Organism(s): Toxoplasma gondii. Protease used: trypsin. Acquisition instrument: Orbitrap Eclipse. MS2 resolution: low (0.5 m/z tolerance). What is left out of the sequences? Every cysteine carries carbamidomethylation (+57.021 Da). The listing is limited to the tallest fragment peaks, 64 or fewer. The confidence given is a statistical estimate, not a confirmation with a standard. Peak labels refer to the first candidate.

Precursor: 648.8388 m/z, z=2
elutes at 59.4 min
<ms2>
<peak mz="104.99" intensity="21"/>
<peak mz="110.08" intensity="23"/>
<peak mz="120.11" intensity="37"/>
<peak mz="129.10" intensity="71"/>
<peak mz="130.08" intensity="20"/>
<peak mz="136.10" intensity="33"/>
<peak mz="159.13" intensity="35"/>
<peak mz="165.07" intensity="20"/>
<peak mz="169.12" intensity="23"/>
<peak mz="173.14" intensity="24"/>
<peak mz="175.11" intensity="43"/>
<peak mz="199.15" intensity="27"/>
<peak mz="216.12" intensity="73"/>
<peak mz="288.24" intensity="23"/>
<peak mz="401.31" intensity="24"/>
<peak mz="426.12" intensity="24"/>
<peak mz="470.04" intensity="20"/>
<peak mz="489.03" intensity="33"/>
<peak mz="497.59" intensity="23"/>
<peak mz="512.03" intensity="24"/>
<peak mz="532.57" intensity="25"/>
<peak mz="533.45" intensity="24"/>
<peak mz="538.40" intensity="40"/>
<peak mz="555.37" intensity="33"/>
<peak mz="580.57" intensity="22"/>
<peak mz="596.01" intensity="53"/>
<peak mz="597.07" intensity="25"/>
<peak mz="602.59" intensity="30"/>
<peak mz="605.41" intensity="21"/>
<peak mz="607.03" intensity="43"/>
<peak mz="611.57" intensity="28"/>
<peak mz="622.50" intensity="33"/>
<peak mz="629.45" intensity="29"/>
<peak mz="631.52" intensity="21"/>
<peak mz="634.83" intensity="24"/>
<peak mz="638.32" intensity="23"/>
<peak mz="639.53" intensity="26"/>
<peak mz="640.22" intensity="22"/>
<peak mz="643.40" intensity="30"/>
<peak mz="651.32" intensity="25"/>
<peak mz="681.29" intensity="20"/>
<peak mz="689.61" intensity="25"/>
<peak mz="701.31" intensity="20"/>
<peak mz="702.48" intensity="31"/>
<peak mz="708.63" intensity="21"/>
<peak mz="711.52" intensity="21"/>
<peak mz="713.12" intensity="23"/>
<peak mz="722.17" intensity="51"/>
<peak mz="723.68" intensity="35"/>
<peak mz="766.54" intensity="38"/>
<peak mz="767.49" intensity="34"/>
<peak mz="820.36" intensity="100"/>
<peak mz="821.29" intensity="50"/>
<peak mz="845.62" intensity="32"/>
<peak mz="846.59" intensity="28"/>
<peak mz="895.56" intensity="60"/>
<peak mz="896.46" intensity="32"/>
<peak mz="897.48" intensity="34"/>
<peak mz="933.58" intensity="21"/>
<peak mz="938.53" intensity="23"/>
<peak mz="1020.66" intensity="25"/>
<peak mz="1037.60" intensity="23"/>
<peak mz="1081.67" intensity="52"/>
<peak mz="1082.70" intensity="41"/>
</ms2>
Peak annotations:
175.11 y(1) +R
288.24 y(2) +L
401.31 y(3) +L
538.40 y(4) +H
766.54 y(6) +DI
895.56 y(7) +E
1081.67 y(8) +W
605.41 y(9)^2+ +Q
216.12 b(2) +SQ
199.15 b(2)-NH3
640.22 parent-H2O^2+
110.08 immonium H
159.13 immonium W
1082.70 y(8) iso1
Call: SQWEDIHLLR (prob. 99%)
Modifications: none | Formula: C58H89N17O17 | Bond coverage: 8 of 9 | Taxon: Toxoplasma gondii | Precursor neutral mass: 1295.663 Da | Order not fixed by the main ion series: D5-I6